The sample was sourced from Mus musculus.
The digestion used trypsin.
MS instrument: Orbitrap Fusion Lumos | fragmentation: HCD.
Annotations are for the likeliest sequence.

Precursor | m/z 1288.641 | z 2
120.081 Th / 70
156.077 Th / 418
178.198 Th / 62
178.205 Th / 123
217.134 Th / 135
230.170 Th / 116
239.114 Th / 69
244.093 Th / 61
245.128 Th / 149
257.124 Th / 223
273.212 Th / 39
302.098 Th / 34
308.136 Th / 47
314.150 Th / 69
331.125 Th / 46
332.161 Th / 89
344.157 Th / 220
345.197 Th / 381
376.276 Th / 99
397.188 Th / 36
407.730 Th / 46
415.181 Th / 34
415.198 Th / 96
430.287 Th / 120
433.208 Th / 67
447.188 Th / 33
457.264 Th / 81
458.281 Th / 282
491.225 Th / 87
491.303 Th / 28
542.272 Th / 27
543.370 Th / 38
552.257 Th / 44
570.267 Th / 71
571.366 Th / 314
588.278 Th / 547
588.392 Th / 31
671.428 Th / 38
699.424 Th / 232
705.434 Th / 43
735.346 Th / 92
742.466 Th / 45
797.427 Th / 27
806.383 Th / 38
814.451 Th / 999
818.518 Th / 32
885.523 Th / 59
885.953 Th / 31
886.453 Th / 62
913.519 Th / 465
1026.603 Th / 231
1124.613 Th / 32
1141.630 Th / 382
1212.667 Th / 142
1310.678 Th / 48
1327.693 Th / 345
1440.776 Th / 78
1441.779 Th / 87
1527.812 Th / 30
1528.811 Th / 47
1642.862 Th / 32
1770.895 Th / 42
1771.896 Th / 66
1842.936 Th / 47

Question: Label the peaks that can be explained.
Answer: y(1) +H 156.077, y(2) +T 257.124, y(3) +S 344.157, y(4) +F 491.225, y(5) +P 588.278, y(6) +F 735.346, y(7) +A 806.383, b(1) +[TMT6plex]-D 345.197, b(2) +I 458.281, b(3) +L 571.366, b(4) +Q 699.424, b(5) +D 814.451, b(6) +V 913.519, b(7) +L 1026.603, b(8) +D 1141.630, b(9) +A 1212.667, b(10) +D 1327.693, b(11) +L 1440.776, b(12) +S 1527.812, b(14) +NE 1770.895, y(2)-H2O 239.114, y(5)-H2O 570.267, b(5)-NH3 797.427, b(8)-NH3 1124.613, b(10)-NH3 1310.678, a(2) 430.287, a(3) 543.370, a(4) 671.428, a(6) 885.523, internal FP-CO 217.134, internal QD 244.093, internal FP 245.128, internal DAD 302.098, internal PFS-H2O 314.150, internal SNE 331.125, internal PFS 332.161, internal LDAD 415.181, internal PFST 433.208, imm F 120.081, tag ion 230.170, b(11) isotope 1441.779, b(12) isotope 1528.811, b(14) isotope 1771.896

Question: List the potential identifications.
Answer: [TMT6plex]-DILQDVLDADLSNEAFPFSTH
Estimated confidence: 99%
Other possibilities: none

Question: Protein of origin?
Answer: Sarcosine dehydrogenase, mitochondrial (Sardh, Q99LB7), residues 693 to 713.

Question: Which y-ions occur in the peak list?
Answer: y1, y2, y3, y4, y5, y6 and y7.

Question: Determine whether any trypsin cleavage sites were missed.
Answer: None present.

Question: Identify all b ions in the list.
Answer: b1, b2, b3, b4, b5, b6, b7, b8, b9, b10, b11, b12 and b14.